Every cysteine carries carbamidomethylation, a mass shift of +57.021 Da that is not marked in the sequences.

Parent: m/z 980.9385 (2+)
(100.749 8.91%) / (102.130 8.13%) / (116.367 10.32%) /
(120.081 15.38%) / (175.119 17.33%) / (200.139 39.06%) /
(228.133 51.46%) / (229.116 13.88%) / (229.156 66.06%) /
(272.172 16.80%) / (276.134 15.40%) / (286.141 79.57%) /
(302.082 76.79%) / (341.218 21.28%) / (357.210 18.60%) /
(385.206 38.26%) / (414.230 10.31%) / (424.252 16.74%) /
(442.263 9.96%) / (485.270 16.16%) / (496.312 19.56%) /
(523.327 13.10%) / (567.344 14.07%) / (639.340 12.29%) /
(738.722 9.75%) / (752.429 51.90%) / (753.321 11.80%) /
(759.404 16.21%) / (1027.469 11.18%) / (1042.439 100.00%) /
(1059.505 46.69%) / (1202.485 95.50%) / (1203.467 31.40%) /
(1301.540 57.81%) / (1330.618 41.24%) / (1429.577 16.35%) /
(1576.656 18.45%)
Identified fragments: 175.119 y1 +R; 1042.439 y8; 1202.485 y9 +C; 1301.540 y10 +V; 1429.577 y11 +Q; 1576.656 y12 +F; 229.116 b2 +DL; 286.141 b3 +G; 385.206 b4 +V; 759.404 b7 +FQV; 357.210 a4; 200.139 QV-CO internal; 228.133 QV internal; 276.134 FQ internal; 120.081 immonium F
Peptide matches:
  DLGVFQVCPNCEYGFR (0.99)
Modified residues: only the fixed ones
Calculated monoisotopic mass: 1959.8608 Da
Matched intensity: 53%
From protein: Acetyl-coenzyme A carboxylase carboxyl transferase subunit beta (accD, A0A3Q8CSJ2)
Position in protein: 44-59
Neutral mass: 1959.862 Da
Order not fixed by the main ion series: D1-L2, P9-F15

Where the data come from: The sample: organism: Liquorilactobacillus hordei; strain: TMW 1.1822; material: whole culture cells; treatment: none (single culture); time: 10 hour; medium: water kefir medium. Protease used: trypsin. How were the spectra acquired? On Q Exactive HF, using HCD.